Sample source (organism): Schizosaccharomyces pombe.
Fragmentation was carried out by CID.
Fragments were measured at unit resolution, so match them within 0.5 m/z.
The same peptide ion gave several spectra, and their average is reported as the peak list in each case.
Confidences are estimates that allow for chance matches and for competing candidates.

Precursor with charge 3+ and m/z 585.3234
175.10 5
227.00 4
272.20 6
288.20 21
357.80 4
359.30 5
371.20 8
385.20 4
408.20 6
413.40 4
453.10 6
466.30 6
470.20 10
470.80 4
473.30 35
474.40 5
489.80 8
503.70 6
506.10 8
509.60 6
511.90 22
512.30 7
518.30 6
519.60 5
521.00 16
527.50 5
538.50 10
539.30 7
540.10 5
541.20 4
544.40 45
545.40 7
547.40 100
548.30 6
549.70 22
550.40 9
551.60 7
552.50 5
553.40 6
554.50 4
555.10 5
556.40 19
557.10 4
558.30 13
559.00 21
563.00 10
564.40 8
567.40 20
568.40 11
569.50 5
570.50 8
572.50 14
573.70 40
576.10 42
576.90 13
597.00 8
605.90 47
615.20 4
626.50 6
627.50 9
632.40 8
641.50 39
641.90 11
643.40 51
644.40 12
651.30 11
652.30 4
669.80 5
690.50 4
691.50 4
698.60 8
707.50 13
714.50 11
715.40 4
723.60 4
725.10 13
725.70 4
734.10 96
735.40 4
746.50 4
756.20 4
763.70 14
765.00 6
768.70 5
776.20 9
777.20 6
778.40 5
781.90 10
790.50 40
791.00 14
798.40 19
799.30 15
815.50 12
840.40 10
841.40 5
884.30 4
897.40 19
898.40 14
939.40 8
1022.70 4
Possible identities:
1. QVIGQNEAVTAVANAIR, 99%
PTMs: none; Bonds covered: 11 of 16
Fragment annotation: [(175.10, "y1"), (288.20, "y2"), (359.30, "y3"), (470.20, "b9²⁺"), (473.30, "y4"), (474.40, "y4 M+1"), (511.90, "b10-H2O²⁺"), (521.00, "b10²⁺"), (544.40, "y5"), (545.40, "y5 M+1"), (547.40, "b11-H2O²⁺"), (556.40, "b11²⁺"), (558.30, "y11²⁺"), (605.90, "b12²⁺"), (641.50, "b13²⁺"), (643.40, "y6"), (644.40, "y6 M+1"), (698.60, "b14²⁺ or y14-H2O²⁺"), (707.50, "y14²⁺"), (714.50, "y7"), (715.40, "y7 M+1"), (725.10, "b15-H2O²⁺"), (734.10, "b15²⁺"), (790.50, "b16²⁺"), (815.50, "y8"), (840.40, "b8"), (841.40, "b8 M+1"), (939.40, "b9")]